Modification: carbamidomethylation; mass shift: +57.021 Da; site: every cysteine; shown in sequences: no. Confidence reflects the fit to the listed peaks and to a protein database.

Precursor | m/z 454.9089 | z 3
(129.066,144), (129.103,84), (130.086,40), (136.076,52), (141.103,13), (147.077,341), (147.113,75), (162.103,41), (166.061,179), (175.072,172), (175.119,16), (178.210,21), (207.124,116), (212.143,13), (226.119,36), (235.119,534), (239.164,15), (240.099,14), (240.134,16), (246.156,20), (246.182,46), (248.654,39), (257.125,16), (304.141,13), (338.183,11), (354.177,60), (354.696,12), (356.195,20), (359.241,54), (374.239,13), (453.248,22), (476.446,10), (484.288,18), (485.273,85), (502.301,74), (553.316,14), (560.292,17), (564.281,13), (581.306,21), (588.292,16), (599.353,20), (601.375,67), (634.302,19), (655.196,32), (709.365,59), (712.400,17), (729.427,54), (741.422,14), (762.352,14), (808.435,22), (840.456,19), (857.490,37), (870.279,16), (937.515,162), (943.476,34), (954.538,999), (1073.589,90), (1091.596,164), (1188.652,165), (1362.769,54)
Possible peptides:
- SSPHPQQVQQVK [99%]
Chemical formula: C58H95N19O19
Calculated mass: 1361.7052 Da
Cleavages seen: 10 of 11
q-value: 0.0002
Neutral mass: 1361.705 Da
Stretches of unproven order: none
Identified fragments:
- 129.103: y(1)-H2O
- 130.086: y(1)-NH3
- 147.077: a(2)
- 147.113: y(1)
- 175.072: b(2)
- 207.124: int PH-CO
- 226.119: int PQ
- 235.119: int PH
- 246.182: y(2)
- 257.125: int QQ
- 354.177: int PQQ
- 356.195: int QQV
- 374.239: y(3)
- 453.248: int PQQV
- 484.288: y(4)-H2O
- 485.273: y(4)-NH3
- 502.301: y(4)
- 581.306: int PQQVQ
- 588.292: int PHPQQ
- 601.375: y(5)
- 634.302: b(6)
- 709.365: int PQQVQQ
- 712.400: y(6)-NH3
- 729.427: y(6)
- 762.352: b(7)
- 840.456: y(7)-NH3
- 857.490: y(7)
- 937.515: y(8)-NH3
- 954.538: y(8)
- 1091.596: y(9)
- 1188.652: y(10)

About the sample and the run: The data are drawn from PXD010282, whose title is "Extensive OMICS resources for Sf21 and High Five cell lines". Species listed for the study: Spodoptera frugiperda and Trichoplusia ni. Sample conditions: strain: High Five; material: cells; extract: tryptic peptides, high pH reversed-phase prefractionated; method: MaxQuant Andromeda peak list, HCD FTMS. The proteins underwent trypsin digestion. The peak lists were processed by MaxQuant, which moves fragments of known charge to their 1+ m/z.